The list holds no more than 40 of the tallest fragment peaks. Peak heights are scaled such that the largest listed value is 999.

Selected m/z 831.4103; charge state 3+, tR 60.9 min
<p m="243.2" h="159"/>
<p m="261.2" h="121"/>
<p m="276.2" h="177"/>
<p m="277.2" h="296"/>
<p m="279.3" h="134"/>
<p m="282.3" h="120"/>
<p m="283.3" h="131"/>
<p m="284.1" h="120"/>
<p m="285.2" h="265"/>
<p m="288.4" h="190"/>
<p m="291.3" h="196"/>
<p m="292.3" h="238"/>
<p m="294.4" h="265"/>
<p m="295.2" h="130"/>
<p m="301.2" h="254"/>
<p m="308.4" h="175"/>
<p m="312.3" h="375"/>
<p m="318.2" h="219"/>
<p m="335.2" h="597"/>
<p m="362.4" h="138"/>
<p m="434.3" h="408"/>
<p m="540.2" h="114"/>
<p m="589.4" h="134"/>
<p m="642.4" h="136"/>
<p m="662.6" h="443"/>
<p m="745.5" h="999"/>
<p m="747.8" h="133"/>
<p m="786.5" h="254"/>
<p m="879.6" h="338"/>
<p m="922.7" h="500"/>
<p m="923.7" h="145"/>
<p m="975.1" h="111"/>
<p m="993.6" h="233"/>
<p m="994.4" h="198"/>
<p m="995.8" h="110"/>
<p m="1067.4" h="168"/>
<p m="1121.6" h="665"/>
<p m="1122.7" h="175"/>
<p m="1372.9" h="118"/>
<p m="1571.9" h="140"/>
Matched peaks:
| m/z | ion |
|---|---|
| 335.2 | y2 |
| 662.6 | y5 |
| 922.7 | y7 |
| 993.6 | y8 |
| 879.6 | b5 |
| 318.2 | y2-NH3 |
| 434.3 | y3 or b1 |
| 1121.6 | y10 or b7 |
| 923.7 | y7 13C |
Assignment: [iTRAQ8plex]-ENM[Oxidation]AIIESYGAALM[Oxidation]EVVC[Carbamidomethyl]R
Probability correct: 0.90
PTMs: an iTRAQ 8-plex tag on the N-terminus, oxidation on M3, oxidation on M14 and carbamidomethylation on C18
Theoretical neutral mass: 2491.2064 Da
Cleavages seen: 5 of 18
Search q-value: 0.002
Protein: Nucleoporin 205 (Nup205, A0A8I5ZJ67)
Location: 1506-1524
Precursor neutral mass: 2491.209 Da

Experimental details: The sample was sourced from Rattus rattus. Recorded for this sample: material: INS-1E insulinoma cells; strain: INS-1E. The digesting enzyme was trypsin. Instrument: LTQ Orbitrap Velos; fragmentation: CID. Low-resolution MS/MS; allow 0.5 m/z on fragment masses.